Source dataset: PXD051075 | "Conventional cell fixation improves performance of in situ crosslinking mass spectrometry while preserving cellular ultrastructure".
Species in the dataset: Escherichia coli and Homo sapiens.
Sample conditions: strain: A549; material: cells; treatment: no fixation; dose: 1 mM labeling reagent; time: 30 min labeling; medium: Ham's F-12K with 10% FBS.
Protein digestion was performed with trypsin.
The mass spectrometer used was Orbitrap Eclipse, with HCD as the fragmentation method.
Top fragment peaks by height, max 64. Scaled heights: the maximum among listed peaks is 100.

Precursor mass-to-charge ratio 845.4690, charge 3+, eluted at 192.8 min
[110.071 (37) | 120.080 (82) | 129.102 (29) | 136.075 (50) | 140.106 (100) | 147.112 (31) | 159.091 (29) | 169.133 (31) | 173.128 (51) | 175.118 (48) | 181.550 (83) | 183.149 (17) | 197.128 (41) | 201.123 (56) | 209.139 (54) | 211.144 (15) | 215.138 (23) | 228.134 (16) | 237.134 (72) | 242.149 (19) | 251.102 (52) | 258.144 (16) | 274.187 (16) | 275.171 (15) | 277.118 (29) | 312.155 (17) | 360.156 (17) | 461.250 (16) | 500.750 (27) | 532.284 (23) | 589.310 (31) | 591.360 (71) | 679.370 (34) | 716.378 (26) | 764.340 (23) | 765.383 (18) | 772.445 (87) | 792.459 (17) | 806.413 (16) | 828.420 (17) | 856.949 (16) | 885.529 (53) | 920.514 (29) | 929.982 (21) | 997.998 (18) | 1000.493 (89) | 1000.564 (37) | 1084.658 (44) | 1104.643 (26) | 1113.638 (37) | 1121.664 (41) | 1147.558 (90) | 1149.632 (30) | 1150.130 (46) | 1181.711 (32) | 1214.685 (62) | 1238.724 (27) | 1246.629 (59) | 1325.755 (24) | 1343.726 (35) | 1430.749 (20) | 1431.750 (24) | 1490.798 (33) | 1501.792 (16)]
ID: HVLDTLIQLAK(+56.03)VFPSHFTQQR
ID confidence: 90%
Elemental formula: C117H184N32O31; Precursor mass error: +1.8 ppm; Matched intensity: 35%; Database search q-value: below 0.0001; Protein match: E3 ubiquitin-protein ligase HUWE1 (HUWE1, Q7Z6Z7); Residues: 3335-3355; Protein's organism: Homo sapiens; Measured neutral mass: 2533.385 Da; Order not fixed by the main ion series: H1-V2, L3-L6, P14-F17, T18-Q20
Peak assignments: y1+ (175.12) | y4+ (532.28) | y8+ (1000.49) | y8++ (500.75) | y9+ (1147.56) | y10+ (1246.63) | y11+ (1430.75) | y12+ (1501.79) | y19++ (1149.63) | b2+ (237.13) | b6+ (679.37) | b7+ (792.46) | b8+ (920.51) | b10+ (1104.64) | a2+ (209.14) | immonium H (110.07) | immonium F (120.08) | y19++ iso1 (1150.13) | y11+ iso1 (1431.75)